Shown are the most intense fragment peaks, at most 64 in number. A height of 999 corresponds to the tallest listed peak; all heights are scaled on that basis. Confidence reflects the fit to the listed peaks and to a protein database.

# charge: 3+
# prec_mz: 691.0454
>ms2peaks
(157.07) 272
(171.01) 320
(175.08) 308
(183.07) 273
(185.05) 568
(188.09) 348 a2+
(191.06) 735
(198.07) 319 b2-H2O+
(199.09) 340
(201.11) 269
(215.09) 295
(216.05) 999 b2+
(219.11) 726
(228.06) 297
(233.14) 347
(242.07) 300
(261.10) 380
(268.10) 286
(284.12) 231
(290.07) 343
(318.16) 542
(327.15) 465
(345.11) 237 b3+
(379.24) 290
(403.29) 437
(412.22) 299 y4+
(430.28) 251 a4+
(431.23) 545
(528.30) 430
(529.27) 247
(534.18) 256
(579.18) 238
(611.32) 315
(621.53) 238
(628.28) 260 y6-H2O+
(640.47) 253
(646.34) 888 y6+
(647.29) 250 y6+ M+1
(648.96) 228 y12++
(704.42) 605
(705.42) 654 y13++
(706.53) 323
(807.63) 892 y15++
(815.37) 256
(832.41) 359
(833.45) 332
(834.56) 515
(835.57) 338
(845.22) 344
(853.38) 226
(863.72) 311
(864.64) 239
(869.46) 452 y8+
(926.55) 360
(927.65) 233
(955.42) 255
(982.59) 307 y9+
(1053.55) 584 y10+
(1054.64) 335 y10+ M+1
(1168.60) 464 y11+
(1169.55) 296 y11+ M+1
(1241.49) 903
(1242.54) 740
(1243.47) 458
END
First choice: NTEIGFLQDALSK(+8.01)PHGTVK(+8.01), 99%
Monoisotopic mass: 2070.1081 Da | Intensity explained: 32% | Bond coverage: 11 of 18 | Protein: Aspartate--tRNA ligase, mitochondrial (DARS2, Q6PI48) | Measured neutral mass: 2070.114 Da | Stretches of unproven order: N1-T2, G5-F6, S12-K13, P14-H15, G16-K19

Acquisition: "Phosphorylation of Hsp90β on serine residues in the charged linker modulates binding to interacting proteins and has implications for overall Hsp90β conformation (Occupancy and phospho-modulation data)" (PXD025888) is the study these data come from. Sample source (organism): Homo sapiens. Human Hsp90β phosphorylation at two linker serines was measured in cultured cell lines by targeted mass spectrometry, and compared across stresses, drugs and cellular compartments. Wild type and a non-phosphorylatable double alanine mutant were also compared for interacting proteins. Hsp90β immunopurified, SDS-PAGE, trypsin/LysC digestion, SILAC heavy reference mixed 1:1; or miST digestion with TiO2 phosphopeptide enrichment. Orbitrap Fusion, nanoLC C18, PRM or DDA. Spectra from Orbitrap Fusion. The fragment scans are low resolution (about ±0.5 m/z).